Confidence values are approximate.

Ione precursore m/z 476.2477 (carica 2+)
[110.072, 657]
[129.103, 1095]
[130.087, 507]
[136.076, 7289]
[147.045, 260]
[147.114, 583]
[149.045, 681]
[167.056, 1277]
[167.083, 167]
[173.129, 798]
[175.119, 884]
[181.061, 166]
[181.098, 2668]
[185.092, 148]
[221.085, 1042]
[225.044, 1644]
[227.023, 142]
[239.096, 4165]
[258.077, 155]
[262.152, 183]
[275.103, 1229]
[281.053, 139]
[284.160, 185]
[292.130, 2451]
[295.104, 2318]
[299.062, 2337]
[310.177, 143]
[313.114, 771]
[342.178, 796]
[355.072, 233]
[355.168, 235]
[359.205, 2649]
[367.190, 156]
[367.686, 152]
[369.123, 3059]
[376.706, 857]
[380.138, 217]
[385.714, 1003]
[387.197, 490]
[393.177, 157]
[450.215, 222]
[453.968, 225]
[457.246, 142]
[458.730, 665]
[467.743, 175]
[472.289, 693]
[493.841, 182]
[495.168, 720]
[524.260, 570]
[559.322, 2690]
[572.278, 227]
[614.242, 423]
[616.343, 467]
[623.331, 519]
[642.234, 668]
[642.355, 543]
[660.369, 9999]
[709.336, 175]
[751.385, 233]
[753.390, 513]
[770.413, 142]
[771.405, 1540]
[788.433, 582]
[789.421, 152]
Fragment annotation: [(175.119, "y_1 +R"), (262.152, "y_2 +S"), (359.205, "y_3 +P"), (472.289, "y_4 +L"), (559.322, "y_5 +S"), (660.369, "y_6 +T"), (788.433, "y_7 +Q"), (292.130, "b_2 +YQ"), (393.177, "b_3 +T"), (342.178, "y_3-NH3"), (642.355, "y_6-H2O"), (770.413, "y_7-H2O"), (771.405, "y_7-NH3"), (385.714, "y_7-H2O^2+"), (275.103, "b_2-NH3"), (167.083, "int PS-H2O"), (185.092, "int PS"), (136.076, "immonium Y")]
Assignment: YQTSLPSR
How sure: 0.99
Molecular formula: C41H66N12O14
Mass error: -1.4 ppm
Bond coverage: 7 of 7
Taxon: Homo sapiens
Order taken from the database: none

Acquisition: Sample: Homo sapiens. Enzyme used for proteolysis: trypsin. Fragmentation was carried out by HCD.